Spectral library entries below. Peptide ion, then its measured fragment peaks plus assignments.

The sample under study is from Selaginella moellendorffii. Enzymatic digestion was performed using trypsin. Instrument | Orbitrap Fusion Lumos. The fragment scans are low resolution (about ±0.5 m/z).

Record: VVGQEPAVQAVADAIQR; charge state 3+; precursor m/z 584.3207
[
- 303.25 | 7 y(2)
- 387.13 | 8
- 391.00 | 6 b(8) 2+
- 416.44 | 10 y(3)
- 443.36 | 23
- 454.99 | 13 b(9) 2+
- 486.55 | 11 y(9) 2+
- 487.53 | 8
- 490.55 | 49 b(10) 2+
- 500.05 | 8
- 504.28 | 6
- 509.94 | 58
- 510.66 | 18
- 512.23 | 25
- 513.30 | 10
- 516.48 | 6
- 526.17 | 7
- 529.03 | 7
- 530.12 | 6
- 538.65 | 6
- 540.11 | 75 b(11) 2+
- 541.04 | 10
- 562.65 | 7
- 566.48 | 15 b(12)-H2O 2+
- 571.38 | 8 y(11) 2+
- 572.40 | 14
- 574.76 | 14
- 575.61 | 51 b(12) 2+
- 577.80 | 10
- 602.51 | 30 y(5)
- 603.41 | 8 y(5) M+1
- 616.31 | 7
- 617.08 | 12
- 620.18 | 10 y(12) 2+
- 632.84 | 7
- 655.59 | 8 y(6)-H2O
- 656.43 | 8
- 668.68 | 35 b(14) 2+
- 673.39 | 100 y(6)
- 674.32 | 32 y(6) M+1
- 675.53 | 6
- 679.80 | 6
- 681.58 | 11 b(7)
- 682.46 | 6 b(7) M+1
- 722.76 | 20
- 723.67 | 11
- 725.24 | 34 b(15) 2+
- 768.73 | 10
- 772.71 | 25 y(7)
- 773.70 | 18
- 777.41 | 13 y(15) 2+
- 780.61 | 12 b(8)
- 781.64 | 6 b(8) M+1
- 789.73 | 7
- 790.58 | 7
- 792.83 | 8
- 801.88 | 9
- 802.63 | 7
- 843.62 | 14 y(8)
- 844.68 | 6 y(8) M+1
- 885.68 | 55
- 908.70 | 7 b(9)
- 979.72 | 20 b(10)
- 980.73 | 11 b(10) M+1
]
How sure: near certain, 99%

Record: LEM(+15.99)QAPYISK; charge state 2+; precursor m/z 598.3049
[
- 347.33 | 5 y(3)
- 378.24 | 6
- 445.40 | 7
- 459.55 | 6
- 467.14 | 7
- 477.45 | 54 y(8) 2+
- 490.45 | 6 a(4)
- 491.40 | 8
- 516.53 | 6
- 518.37 | 5 b(4)
- 520.50 | 8
- 540.11 | 24
- 542.14 | 8
- 548.58 | 7
- 549.74 | 6
- 554.43 | 6
- 555.61 | 5
- 560.23 | 6
- 561.26 | 6
- 562.39 | 11
- 563.55 | 8
- 565.52 | 6
- 566.36 | 11
- 567.09 | 24
- 570.57 | 6
- 572.35 | 11 b(5)-NH3
- 573.70 | 11
- 574.66 | 10
- 575.66 | 8
- 576.34 | 6
- 577.44 | 9
- 579.53 | 11
- 580.67 | 35
- 581.79 | 13
- 582.89 | 9
- 583.97 | 7
- 585.43 | 11
- 586.30 | 17
- 587.45 | 13
- 588.76 | 32
- 589.61 | 100 p-H2O 2+
- 590.43 | 16
- 591.41 | 7
- 607.52 | 29 y(5)
- 608.56 | 7 y(5) M+1
- 630.44 | 8
- 635.42 | 15
- 645.52 | 5
- 678.53 | 17 y(6)
- 679.59 | 7 y(6) M+1
- 686.85 | 7
- 706.55 | 21
- 796.74 | 8
- 806.59 | 16 y(7)
- 807.58 | 10 y(7) M+1
- 819.68 | 6
- 823.69 | 6
- 934.65 | 11 a(8)
- 936.62 | 6 y(8)-NH3
- 953.69 | 19 y(8)
- 954.68 | 9 y(8) M+1
- 962.76 | 11 b(8)
- 1007.74 | 8
- 1049.68 | 5 b(9)
]
How sure: near certain, 99%

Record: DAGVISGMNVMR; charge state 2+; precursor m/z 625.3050
[
- 244.06 | 10 b(3)
- 306.31 | 5 y(2)
- 315.31 | 10 a(4)
- 343.22 | 29 b(4)
- 344.34 | 5
- 430.31 | 5
- 456.33 | 21 b(5)
- 457.27 | 5 b(5) M+1
- 487.16 | 5
- 504.19 | 6
- 519.41 | 11 y(4)
- 532.43 | 10 y(10) 2+
- 538.41 | 5
- 539.48 | 7
- 543.42 | 23 b(6)
- 568.32 | 6
- 571.08 | 5
- 582.14 | 6
- 587.56 | 6
- 589.41 | 5
- 590.43 | 7
- 593.70 | 10
- 597.50 | 8
- 598.61 | 9
- 600.59 | 9 b(7)
- 602.73 | 9
- 603.94 | 7
- 604.73 | 5
- 606.70 | 8
- 607.49 | 18
- 608.55 | 7
- 609.92 | 6
- 610.74 | 7
- 613.30 | 13
- 614.41 | 7
- 615.56 | 9
- 616.70 | 58 p-H2O 2+
- 617.58 | 7
- 618.71 | 7
- 650.64 | 9 y(5)
- 658.62 | 5
- 707.51 | 32 y(6)
- 708.45 | 8 y(6) M+1
- 715.80 | 5
- 731.52 | 6 b(8)
- 733.41 | 5
- 737.76 | 8
- 740.19 | 6
- 742.64 | 6
- 759.84 | 5
- 764.98 | 5
- 794.50 | 70 y(7)
- 795.48 | 21 y(7) M+1
- 807.89 | 5
- 814.27 | 6
- 815.41 | 5
- 822.46 | 5
- 852.45 | 5
- 873.76 | 6
- 907.65 | 100 y(8)
- 908.65 | 49 y(8) M+1
- 944.73 | 7 b(10)
- 986.81 | 8
- 1075.79 | 5 b(11)
]
How sure: near certain, 99%

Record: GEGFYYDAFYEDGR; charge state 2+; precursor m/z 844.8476
[
- 639.48 | 46 y(5)
- 717.41 | 24 b(6)
- 721.83 | 31
- 745.80 | 27
- 752.09 | 29 y(12) 2+
- 759.53 | 34
- 763.14 | 25
- 765.81 | 33
- 766.96 | 38
- 768.10 | 27
- 771.71 | 25
- 777.30 | 45
- 785.76 | 48
- 786.46 | 43 y(6)
- 788.06 | 53
- 789.28 | 44
- 793.20 | 38
- 794.23 | 29
- 799.75 | 24
- 802.01 | 28
- 805.74 | 27
- 807.17 | 35
- 808.10 | 27
- 808.98 | 26
- 810.68 | 49
- 812.52 | 40
- 813.42 | 43
- 814.62 | 44
- 817.76 | 40
- 819.16 | 100
- 821.88 | 40
- 823.19 | 56
- 824.10 | 27
- 824.86 | 35
- 825.72 | 41
- 826.84 | 88
- 827.72 | 95
- 828.72 | 91
- 829.66 | 37
- 830.82 | 45
- 831.72 | 49
- 832.83 | 93
- 833.71 | 71
- 835.80 | 85
- 836.74 | 45
- 857.64 | 29 y(7)
- 874.97 | 27
- 911.10 | 24
- 925.92 | 24
- 927.78 | 33
- 972.66 | 63 y(8)
- 973.74 | 46 y(8) M+1
- 987.96 | 24
- 1023.08 | 40
- 1051.61 | 26
- 1054.82 | 33
- 1135.80 | 79 y(9)
- 1136.81 | 35 y(9) M+1
- 1145.48 | 32
- 1158.04 | 24
- 1166.10 | 30
- 1298.86 | 43 y(10)
- 1299.83 | 35 y(10) M+1
- 1300.77 | 43
]
How sure: near certain, 99%

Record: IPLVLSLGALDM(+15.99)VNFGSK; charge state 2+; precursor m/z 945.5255
[
- 552.60 | 19 y(5)
- 605.56 | 14 b(6)-H2O
- 736.85 | 16 b(7)
- 782.02 | 17
- 789.57 | 13
- 800.51 | 13
- 807.21 | 27
- 808.22 | 15
- 824.97 | 22
- 864.81 | 26 b(9)
- 873.62 | 16
- 874.86 | 15
- 880.40 | 14
- 885.48 | 13
- 896.83 | 16
- 898.00 | 16
- 902.61 | 14
- 903.86 | 16
- 904.63 | 13
- 905.63 | 13
- 909.70 | 20
- 910.88 | 28
- 911.90 | 21
- 913.80 | 100 y(8)
- 914.90 | 25 y(8) M+1
- 915.90 | 18
- 923.94 | 32
- 925.39 | 24
- 927.42 | 59
- 928.34 | 66
- 930.76 | 19
- 931.74 | 13
- 932.95 | 27
- 933.91 | 39
- 936.64 | 13 p-H2O 2+
- 937.38 | 13
- 1015.98 | 39
- 1020.72 | 18
- 1026.80 | 18 y(9)
- 1036.05 | 14
- 1053.04 | 14
- 1065.74 | 15
- 1079.06 | 12
- 1090.80 | 15
- 1092.60 | 32 b(11)
- 1093.69 | 14 b(11) M+1
- 1097.59 | 19 y(10)
- 1099.84 | 20
- 1128.06 | 27
- 1148.95 | 20
- 1154.75 | 47 y(11)
- 1155.92 | 46
- 1156.78 | 15
- 1177.28 | 22
- 1189.73 | 14
- 1192.35 | 19
- 1228.03 | 23
- 1267.96 | 13 y(12)
- 1268.91 | 17
- 1313.26 | 14
- 1355.13 | 18
- 1355.92 | 14
- 1467.98 | 16 y(14)
- 1469.10 | 15 y(14) M+1
]
How sure: near certain, 99%